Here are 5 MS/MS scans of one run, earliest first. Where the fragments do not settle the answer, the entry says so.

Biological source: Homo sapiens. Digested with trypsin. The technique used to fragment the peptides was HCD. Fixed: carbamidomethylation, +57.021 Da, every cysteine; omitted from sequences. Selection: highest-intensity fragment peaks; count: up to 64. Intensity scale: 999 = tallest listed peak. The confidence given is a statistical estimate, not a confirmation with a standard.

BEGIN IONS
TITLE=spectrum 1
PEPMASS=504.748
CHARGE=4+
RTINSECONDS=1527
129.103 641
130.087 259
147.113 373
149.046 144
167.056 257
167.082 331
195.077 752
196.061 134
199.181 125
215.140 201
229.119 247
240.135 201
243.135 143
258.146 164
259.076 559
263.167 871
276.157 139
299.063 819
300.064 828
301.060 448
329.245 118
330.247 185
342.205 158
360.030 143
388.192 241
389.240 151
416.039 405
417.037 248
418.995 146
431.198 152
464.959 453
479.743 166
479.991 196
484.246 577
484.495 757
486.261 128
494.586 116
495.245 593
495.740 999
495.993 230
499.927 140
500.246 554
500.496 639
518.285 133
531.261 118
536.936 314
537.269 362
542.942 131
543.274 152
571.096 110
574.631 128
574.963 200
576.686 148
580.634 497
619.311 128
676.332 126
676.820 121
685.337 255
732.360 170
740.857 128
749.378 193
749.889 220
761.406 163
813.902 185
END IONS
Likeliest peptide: EM[Oxidation]IEKDQDHLDKEIEK, probability 0.99
Monoisotopic mass: 2014.9517 Da; Bonds covered: 9 of 15; Source protein: p53 and DNA damage-regulated protein 1 (PDRG1, Q9NUG6)
Labelled peaks: y1-H2O (129.103), p-NH3(4+) (500.496), b2-H2O (259.076), p-H2O(4+) (500.246), y14(3+) (580.634), y1 (147.113), y1-NH3 (130.087), y11(2+) (685.337), y12(2+) (749.378), y13(2+) (813.902), y2-H2O (258.146), y6 (761.406), y13(3+) M+1 (543.274), y3 (389.240), y12(3+) (499.927), y2 (276.157), y4 (518.285), y13(3+) (542.942), int IEKD (486.261), y10-NH3(2+) (619.311), y11-H2O(2+) (676.332), y11-NH3(2+) (676.820)

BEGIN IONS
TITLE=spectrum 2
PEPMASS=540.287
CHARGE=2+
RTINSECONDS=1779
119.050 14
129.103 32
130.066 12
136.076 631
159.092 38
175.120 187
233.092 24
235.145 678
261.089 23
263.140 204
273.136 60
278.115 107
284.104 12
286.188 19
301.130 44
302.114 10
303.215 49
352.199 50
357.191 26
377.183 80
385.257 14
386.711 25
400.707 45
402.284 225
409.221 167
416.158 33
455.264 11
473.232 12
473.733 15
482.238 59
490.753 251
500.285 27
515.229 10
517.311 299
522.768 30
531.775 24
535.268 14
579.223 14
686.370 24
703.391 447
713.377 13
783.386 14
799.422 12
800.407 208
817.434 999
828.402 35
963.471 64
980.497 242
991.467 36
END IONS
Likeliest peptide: VYNWDVKR, probability 0.99
Monoisotopic mass: 1078.5560 Da; Bonds covered: 7 of 7; Source protein: Prefoldin subunit 3 (VBP1, P61758)
Labelled peaks: y6 (817.434), a2 (235.145), Y immonium (136.076), y5 (703.391), y4 (517.311), y7(2+) (490.753), y7 (980.497), y3 (402.284), y6-NH3 (800.407), b2 (263.140), y1 (175.120), y6(2+) (409.221), int YN (278.115), b3 (377.183), y7-NH3 (963.471), int NW-CO (273.136), y7-NH3(2+) (482.238), y5(2+) (352.199), y2 (303.215), y6-NH3(2+) (400.707), int NW (301.130), W immonium (159.092), int NWD (416.158), y4-NH3 (500.285), y5-NH3 (686.370), p-NH3(2+) (531.775), y2-NH3 (286.188), y3-NH3 (385.257), int YNWD (579.223), y6-H2O (799.422), int NWDV (515.229), int WD (302.114)

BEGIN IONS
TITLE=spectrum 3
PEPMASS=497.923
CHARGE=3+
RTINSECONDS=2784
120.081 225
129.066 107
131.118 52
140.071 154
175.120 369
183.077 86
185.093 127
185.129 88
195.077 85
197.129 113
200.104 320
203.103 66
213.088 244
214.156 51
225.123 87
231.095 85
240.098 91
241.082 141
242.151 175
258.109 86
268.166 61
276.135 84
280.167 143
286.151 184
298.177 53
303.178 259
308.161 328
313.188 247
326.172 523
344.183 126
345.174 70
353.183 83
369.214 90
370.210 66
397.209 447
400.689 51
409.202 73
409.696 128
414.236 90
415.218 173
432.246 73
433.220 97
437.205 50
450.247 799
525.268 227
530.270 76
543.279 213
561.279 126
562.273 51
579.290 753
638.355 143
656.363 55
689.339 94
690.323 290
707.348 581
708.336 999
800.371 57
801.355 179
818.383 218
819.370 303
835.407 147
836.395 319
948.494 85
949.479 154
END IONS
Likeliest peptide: ETLAQLQ[Deamidated]QEFQR, probability 0.65; or ETLAQLQQEFQR as its M+1 isotope, probability 0.20; or ETLAQLQQ[Deamidated]EFQR, probability 0.15
Source protein: Prefoldin subunit 6 (PFDN6, O15212)
Labelled peaks under the best match: y3 (450.247), y4 (579.290), y5 (707.348), b3-H2O (326.172), b4-H2O (397.209), y1 (175.120), int AQ (200.104), y6 (836.395), y6-NH3 (819.370), y5-NH3 (690.323), y2 (303.178), int LAQ (313.188), b2-H2O (213.088), b5-H2O (525.268), F immonium (120.081), y6-H2O (818.383), b5 (543.279), y2-NH3 (286.151), int QL (242.151), b4 (415.218), y7 (949.479), b6-H2O (638.355), y6-H2O(2+) (409.696), y4-H2O (561.279), b3 (344.183), y3-NH3 (433.220), y5-H2O (689.339), int TLAQ (414.236), int LA (185.129), int Q[Deamidated]Q (258.109), b2 (231.095), int FQ (276.135), y8-H2O(2+) (530.270), y5-H2O(2+) (345.174), a2 (203.103), b6 (656.363), int QL-CO (214.156)

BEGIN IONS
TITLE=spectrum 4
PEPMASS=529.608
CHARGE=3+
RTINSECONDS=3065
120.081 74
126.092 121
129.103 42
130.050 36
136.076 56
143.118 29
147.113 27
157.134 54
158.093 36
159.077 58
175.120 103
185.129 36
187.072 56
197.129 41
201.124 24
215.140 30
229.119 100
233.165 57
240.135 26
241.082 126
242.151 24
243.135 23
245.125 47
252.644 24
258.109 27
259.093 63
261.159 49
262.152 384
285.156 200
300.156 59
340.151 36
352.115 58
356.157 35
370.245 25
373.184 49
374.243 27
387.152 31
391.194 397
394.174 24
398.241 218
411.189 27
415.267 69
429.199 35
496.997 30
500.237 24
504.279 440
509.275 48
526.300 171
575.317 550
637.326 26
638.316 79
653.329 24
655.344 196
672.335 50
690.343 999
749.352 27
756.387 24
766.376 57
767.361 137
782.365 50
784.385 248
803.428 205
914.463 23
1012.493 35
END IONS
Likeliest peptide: [Acetyl]-KNLQEEIDALESR, probability 0.99
Monoisotopic mass: 1585.7948 Da; Bonds covered: 11 of 12; Source protein: Prefoldin subunit 4 (PFDN4, Q9NQP4)
Labelled peaks: y6 (690.343), y5 (575.317), y4 (504.279), y3 (391.194), y2 (262.152), b6 (784.385), b3 (398.241), y7 (803.428), b2 (285.156), b5 (655.344), b4 (526.300), b6-NH3 (767.361), int EE-H2O (241.082), y1 (175.120), int ID (229.119), b5-NH3 (638.316), int EE (259.093), int IDA (300.156), int DA-CO (159.077), b6-H2O (766.376), int DA (187.072), int AL-CO (157.134), y6-H2O (672.335), y3-H2O (373.184), b4-NH3 (509.275), y2-NH3 (245.125), int AL (185.129), y1-NH3 (158.093), b8 (1012.493), int EIDA (429.199), int QEE (387.152), int EI-CO (215.140), a1 (143.118), int QE (258.109), b5-H2O (637.326), a3 (370.245), int ID-CO (201.124), int LQEE (500.237), y4(2+) (252.644), int LQ (242.151), a6 (756.387), y8-H2O (914.463), int EI (243.135)

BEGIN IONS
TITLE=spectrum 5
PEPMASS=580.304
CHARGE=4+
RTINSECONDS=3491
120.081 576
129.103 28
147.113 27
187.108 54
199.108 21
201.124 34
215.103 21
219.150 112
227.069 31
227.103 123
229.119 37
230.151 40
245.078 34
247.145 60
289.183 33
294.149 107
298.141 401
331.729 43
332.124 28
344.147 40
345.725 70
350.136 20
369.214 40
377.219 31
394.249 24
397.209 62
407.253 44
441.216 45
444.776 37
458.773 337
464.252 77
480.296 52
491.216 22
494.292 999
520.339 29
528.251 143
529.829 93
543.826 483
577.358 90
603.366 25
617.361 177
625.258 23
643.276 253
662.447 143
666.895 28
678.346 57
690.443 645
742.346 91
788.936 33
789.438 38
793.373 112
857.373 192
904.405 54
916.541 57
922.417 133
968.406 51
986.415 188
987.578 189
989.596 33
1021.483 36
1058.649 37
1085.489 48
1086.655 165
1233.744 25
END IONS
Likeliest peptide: RLHLGIPEAVFVEDVDSFM[Oxidation]K, probability 0.99
Monoisotopic mass: 2317.1777 Da; Bonds covered: 17 of 19; Source protein: Prefoldin subunit 3 (VBP1, P61758)
Labelled peaks: b9(2+) (494.292), b6 (690.443), F immonium (120.081), b10(2+) (543.826), int PEA (298.141), b8(2+) (458.773), y5 (643.276), y7 (857.373), b9 (987.578), y8 (986.415), b11(2+) (617.361), b10 (1086.655), a6 (662.447), y4 (528.251), y8-CH4SO (922.417), int PE (227.103), y7-CH4SO (793.373), int VF-CO (219.150), y2 (294.149), y6 (742.346), b5 (577.358), y4-CH4SO (464.252), b6(2+) (345.725), int GIPE (397.209), int VF (247.145), y6-CH4SO (678.346), b8 (916.541), int DV-CO (187.108), y8-H2O (968.406), y9 (1085.489), y3 (441.216), b3 (407.253), y2-CH4SO (230.151), int VED (344.147), b14(2+) M+1 (789.438), int VE (229.119), a10 (1058.649), y9-CH4SO (1021.483), int ED (245.078), int VE-CO (201.124), b5(2+) (289.183), b14(2+) (788.936), int ED-H2O (227.069), y3-CH4SO (377.219), b4 (520.339), int DSF-H2O (332.124), y1-H2O (129.103), b12(2+) (666.895), y1 (147.113), b7(2+) (394.249), int FVED (491.216), int PE-CO (199.108), int DV (215.103), int DSF (350.136)